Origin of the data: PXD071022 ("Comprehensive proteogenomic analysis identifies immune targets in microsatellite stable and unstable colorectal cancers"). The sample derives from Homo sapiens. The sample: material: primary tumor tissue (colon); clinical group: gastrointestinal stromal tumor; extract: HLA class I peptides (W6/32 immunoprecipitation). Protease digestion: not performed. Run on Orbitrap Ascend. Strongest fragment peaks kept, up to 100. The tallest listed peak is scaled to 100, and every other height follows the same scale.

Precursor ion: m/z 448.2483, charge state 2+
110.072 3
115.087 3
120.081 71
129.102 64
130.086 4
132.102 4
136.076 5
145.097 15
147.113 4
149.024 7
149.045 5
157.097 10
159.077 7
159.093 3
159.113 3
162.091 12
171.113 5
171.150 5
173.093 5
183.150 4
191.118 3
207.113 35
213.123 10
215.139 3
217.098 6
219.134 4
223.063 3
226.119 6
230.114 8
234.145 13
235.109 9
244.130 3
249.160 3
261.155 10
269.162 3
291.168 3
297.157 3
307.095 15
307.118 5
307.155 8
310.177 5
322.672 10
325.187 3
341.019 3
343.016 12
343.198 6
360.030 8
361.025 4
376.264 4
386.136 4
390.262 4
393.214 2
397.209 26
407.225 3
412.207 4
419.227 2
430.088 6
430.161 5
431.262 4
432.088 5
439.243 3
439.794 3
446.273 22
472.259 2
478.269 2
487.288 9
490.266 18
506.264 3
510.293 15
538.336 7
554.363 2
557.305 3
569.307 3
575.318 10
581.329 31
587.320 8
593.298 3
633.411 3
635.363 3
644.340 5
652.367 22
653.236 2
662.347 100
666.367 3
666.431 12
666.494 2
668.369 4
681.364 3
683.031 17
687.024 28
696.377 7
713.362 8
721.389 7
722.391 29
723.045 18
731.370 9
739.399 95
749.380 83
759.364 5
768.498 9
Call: GVSAAIYSK - 99%
Elemental formula: C40H66N10O13; Intensity explained: 47%; Bond coverage: 7 of 8; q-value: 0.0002; Protein's organism: Homo sapiens; Stretches of unproven order: G1-V2
Identified fragments:
a2 129.102
y1-NH3 130.086
immonium Y 136.076
y1 147.113
b2 157.097
internal SA 159.077
b3-H2O 226.119
internal SAA 230.114
y2 234.145
b3 244.130
y5 2+ 291.168
b4-H2O 297.157
internal SAAI 343.198
y3 397.209
internal AAIY 419.227
parent-H2O 2+ 439.243
y4 510.293
y5 581.329
b7-H2O 644.340
y6 652.367
b7 662.347
y7-H2O 721.389
b8-H2O 731.370
y7 739.399
b8 749.380